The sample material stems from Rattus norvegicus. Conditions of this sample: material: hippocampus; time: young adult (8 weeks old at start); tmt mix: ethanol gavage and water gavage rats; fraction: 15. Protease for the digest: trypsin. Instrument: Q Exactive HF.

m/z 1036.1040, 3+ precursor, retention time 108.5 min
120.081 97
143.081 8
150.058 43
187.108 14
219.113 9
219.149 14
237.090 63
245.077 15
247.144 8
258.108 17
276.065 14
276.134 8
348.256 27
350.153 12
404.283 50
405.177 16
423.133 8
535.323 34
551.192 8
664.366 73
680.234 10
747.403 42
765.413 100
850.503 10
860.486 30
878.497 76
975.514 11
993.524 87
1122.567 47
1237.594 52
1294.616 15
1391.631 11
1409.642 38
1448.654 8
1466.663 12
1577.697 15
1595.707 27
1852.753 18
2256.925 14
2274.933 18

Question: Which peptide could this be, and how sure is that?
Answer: (tmtpro)-VMETLDEDGDGEC(cam)DFQEFMAFVSM
Chance of being right: 0.99

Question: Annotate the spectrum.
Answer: 120.08 imm. F; 150.06 y1; 187.11 VS internal; 219.11 AF internal; 219.15 FV-CO internal; 237.09 y2; 245.08 DE internal; 247.14 FV internal; 258.11 QE internal; 276.07 C(cam)D internal; 276.13 FQ internal; 350.15 FMA internal; 404.28 b1; 405.18 FQE internal; 423.13 C(cam)DF internal; 535.32 b2; 551.19 C(cam)DFQ internal; 664.37 b3; 747.40 b4-H2O; 765.41 b4; 850.50 a5; 860.49 b5-H2O; 878.50 b5; 975.51 b6-H2O; 993.52 b6; 1122.57 b7; 1237.59 b8; 1294.62 b9; 1391.63 b10-H2O; 1409.64 b10; 1448.65 b11-H2O; 1466.66 b11; 1577.70 b12-H2O; 1595.71 b12; 1852.75 b14-H2O; 2256.93 b17-H2O; 2274.93 b17